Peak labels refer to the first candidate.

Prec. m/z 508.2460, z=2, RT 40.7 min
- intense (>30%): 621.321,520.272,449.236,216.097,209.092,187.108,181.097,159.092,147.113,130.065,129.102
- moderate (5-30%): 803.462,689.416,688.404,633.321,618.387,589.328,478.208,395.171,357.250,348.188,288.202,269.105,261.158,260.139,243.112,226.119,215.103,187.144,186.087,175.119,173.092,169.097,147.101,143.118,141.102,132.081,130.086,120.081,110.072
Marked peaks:
- 147.113: y1
- 261.158: y2
- 348.188: y3
- 449.236: y4
- 520.272: y5
- 621.321: y6
- 209.092: b2
- 395.171: b3
- 129.102: y1-H2O
- 130.086: y1-NH3
- 478.208: b4-H2O
- 181.097: a2
- 173.092: internal TA
- 159.092: immonium W
Possible identities: {"(pyro)-QPWTATSNK": 0.99}
Chemical formula: C45H66N12O15
Calculated mass: 1014.4771 Da
Mass error: +0.4 ppm
Bonds covered: 7 of 8
Protein: FAS1 domain-containing protein (CHLRE_09g394200v5, A0A2K3DDA0)
Protein positions: 54-62
Organism: Chlamydomonas reinhardtii
Observed mass: 1014.477 Da
Order taken from the database: Q1-P2

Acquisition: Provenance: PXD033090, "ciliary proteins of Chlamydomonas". The sample originates from Chlamydomonas reinhardtii. Experimental condition: strain: 21gr (CC-1690, mt+); genotype: wild type; material: cilia. Digestion protease: trypsin. Instrument: Q Exactive HF; fragmentation: HCD.